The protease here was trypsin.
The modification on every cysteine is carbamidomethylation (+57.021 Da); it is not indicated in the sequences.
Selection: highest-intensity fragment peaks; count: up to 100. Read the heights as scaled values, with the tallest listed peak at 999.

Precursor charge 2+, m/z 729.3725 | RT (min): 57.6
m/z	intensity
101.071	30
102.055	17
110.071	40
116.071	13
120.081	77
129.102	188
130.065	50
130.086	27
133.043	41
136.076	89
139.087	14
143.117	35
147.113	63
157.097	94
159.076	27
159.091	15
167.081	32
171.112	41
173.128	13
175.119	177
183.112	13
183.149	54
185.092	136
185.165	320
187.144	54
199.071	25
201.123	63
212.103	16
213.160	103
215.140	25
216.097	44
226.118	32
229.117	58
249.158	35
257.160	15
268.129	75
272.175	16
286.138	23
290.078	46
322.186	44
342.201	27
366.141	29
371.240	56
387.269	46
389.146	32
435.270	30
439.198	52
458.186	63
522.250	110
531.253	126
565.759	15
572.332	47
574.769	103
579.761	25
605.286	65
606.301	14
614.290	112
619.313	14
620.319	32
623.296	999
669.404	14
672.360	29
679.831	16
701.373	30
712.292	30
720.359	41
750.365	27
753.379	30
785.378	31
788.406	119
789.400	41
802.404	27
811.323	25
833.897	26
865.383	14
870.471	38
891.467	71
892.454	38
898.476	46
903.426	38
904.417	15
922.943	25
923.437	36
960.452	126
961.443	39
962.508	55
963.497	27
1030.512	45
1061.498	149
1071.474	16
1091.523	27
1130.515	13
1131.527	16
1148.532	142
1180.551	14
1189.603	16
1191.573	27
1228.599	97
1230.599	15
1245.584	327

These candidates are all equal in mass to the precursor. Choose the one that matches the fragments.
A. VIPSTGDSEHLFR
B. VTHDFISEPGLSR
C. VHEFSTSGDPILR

Final answer: A, VIPSTGDSEHLFR.

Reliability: 99%
Ion assignments: 175.119 (y1) | 322.186 (y2) | 435.270 (y3) | 572.332 (y4) | 701.373 (y5) | 788.406 (y6) | 903.426 (y7) | 960.452 (y8) | 1061.498 (y9) | 531.253 (y9^2+) | 1148.532 (y10) | 574.769 (y10^2+) | 1245.584 (y11) | 623.296 (y11^2+) | 679.831 (y12^2+) | 213.160 (b2) | 522.250 (y9-H2O^2+) | 1130.515 (y10-H2O) | 565.759 (y10-H2O^2+) | 614.290 (y11-H2O^2+) | 185.165 (a2) | 720.359 (prec-H2O^2+) | 157.097 (internal PS-CO) | 159.076 (internal TG) | 167.081 (internal PS-H2O) | 185.092 (internal PS) | 268.129 (internal PST-H2O) | 286.138 (internal PST) | 458.186 (internal PSTGD) | 102.055 (immonium E) | 110.071 (immonium H) | 120.081 (immonium F) | 1131.527 (y10-H2O 13C)